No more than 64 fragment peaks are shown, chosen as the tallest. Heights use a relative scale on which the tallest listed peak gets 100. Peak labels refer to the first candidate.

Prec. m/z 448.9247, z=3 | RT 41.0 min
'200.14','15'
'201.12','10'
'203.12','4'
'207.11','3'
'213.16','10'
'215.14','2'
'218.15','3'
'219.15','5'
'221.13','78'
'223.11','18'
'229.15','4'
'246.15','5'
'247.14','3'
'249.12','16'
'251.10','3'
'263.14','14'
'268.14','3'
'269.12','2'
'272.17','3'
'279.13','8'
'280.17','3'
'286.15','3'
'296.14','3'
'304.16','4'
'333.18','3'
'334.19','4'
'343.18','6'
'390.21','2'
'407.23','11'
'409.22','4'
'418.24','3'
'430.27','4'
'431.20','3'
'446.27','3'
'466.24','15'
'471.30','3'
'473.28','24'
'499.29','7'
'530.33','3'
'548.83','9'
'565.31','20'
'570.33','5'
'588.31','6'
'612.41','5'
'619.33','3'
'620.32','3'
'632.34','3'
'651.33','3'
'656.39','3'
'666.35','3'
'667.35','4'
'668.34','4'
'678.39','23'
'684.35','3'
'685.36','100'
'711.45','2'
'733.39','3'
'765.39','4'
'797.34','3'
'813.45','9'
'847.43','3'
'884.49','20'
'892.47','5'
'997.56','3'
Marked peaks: 473.28 (y4); 588.31 (y5); 685.36 (y6); 343.18 (y6 2+); 813.45 (y7); 407.23 (y7 2+); 884.49 (y8); 499.29 (y9 2+); 548.83 (y10 2+); 249.12 (b2); 286.15 (y2-NH3); 667.35 (y6-H2O); 668.34 (y6-NH3); 221.13 (a2); 200.14 (int. AK); 213.16 (int. VL); 219.15 (int. FV-CO); 247.14 (int. FV)
Best candidate: TFVLAKPDAVQR
P(correct): 99%
Molecular formula: C61H101N17O17
Calculated mass: 1343.7561 Da
Precursor mass error: -2.9 ppm
Explained intensity: 58%
Backbone bonds with an ion: 7 of 11
Precursor neutral mass: 1343.752 Da
Stretches of unproven order: T1-F2, A9-R12

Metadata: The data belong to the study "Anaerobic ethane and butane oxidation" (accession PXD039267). Sample conditions: organism: enrichment culture dominated by Candidatus Alkanivorans nitratireducens; material: enrichment culture cells; treatment: butane and nitrate; time: Phase 2 (nitrite reduction after nitrate depletion); setting: anaerobic bioreactor. Protein cleavage by trypsin. Instrument and fragmentation method: Q Exactive, HCD.